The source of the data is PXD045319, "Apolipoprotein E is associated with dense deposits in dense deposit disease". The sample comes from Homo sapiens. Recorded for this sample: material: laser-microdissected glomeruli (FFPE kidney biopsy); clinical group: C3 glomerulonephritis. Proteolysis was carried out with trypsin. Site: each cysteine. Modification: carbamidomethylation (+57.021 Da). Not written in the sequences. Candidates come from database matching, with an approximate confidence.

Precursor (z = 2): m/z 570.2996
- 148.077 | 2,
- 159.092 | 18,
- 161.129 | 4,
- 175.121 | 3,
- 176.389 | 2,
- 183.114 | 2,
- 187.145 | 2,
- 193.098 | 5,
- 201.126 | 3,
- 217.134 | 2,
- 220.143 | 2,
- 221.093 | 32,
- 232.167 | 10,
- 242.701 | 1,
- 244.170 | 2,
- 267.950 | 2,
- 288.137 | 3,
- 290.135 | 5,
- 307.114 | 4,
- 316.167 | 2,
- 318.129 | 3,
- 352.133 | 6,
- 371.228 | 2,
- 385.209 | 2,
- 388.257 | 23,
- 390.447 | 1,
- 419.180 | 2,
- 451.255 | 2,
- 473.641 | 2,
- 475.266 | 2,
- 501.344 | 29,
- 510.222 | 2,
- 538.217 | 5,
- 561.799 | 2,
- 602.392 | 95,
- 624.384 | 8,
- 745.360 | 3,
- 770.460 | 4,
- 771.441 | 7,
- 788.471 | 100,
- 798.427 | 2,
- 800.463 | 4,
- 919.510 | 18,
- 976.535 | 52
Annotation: 388.257: y3, 501.344: y4, 602.392: y5, 788.471: y6, 919.510: y7, 976.535: y8, 221.093: b2, 352.133: b3, 538.217: b4, 201.126: y2-NH3, 371.228: y3-NH3, 770.460: y6-H2O, 771.441: y6-NH3, 451.255: y7-H2O^2+, 193.098: a2, 510.222: a4, 288.137: internal WT, 290.135: internal MW-CO, 318.129: internal MW, 419.180: internal MWT, 159.092: imm(W)
Ranked matches:
1. YGMWTIK[Acetyl]AK (prob. 50%)
2. YGMWTIKAK[Acetyl] (prob. 40%)
Same sequence; the site is what is uncertain.
Protein match: Complement C5 (C5, P01031) | Position in protein: 196-204 | Precursor neutral mass: 1138.585 Da